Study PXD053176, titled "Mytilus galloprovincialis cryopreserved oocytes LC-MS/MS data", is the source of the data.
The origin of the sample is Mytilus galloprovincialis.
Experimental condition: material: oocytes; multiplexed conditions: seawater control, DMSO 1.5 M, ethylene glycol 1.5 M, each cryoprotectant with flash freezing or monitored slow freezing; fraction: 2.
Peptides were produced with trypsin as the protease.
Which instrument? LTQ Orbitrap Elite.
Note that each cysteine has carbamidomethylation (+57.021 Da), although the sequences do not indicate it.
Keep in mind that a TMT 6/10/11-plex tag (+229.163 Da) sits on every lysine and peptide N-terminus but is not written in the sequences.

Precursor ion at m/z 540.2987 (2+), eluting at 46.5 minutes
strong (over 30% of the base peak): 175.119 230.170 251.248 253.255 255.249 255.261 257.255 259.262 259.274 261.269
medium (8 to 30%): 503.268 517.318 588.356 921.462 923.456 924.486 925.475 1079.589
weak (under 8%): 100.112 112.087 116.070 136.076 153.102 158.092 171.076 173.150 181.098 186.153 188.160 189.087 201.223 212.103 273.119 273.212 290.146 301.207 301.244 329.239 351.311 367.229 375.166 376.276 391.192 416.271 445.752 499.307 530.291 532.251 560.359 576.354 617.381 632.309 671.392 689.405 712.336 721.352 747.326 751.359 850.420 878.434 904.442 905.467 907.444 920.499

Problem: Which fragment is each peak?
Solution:
175.12,y1
290.15,y2
391.19,y3
751.36,y7
329.24,b1
416.27,b2
517.32,b3
588.36,b4
689.41,b5
158.09,y1-NH3
273.12,y2-NH3
499.31,b3-H2O
671.39,b5-H2O
301.24,a1
560.36,a4
1079.59,p
112.09,immonium R-NH3
230.17,whole tag

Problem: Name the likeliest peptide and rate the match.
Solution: VSTATTDR
Estimated confidence: very high
Next best: -

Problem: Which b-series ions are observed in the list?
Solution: b1, b2, b3, b4 and b5.

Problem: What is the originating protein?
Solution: Inositol 1,4,5-trisphosphate receptor (MGAL_10B034685, A0A8B6FUU9), residues 1392 to 1399.

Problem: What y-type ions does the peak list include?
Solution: y1, y2, y3 and y7.

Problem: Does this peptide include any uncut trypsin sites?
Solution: Missed sites: 0.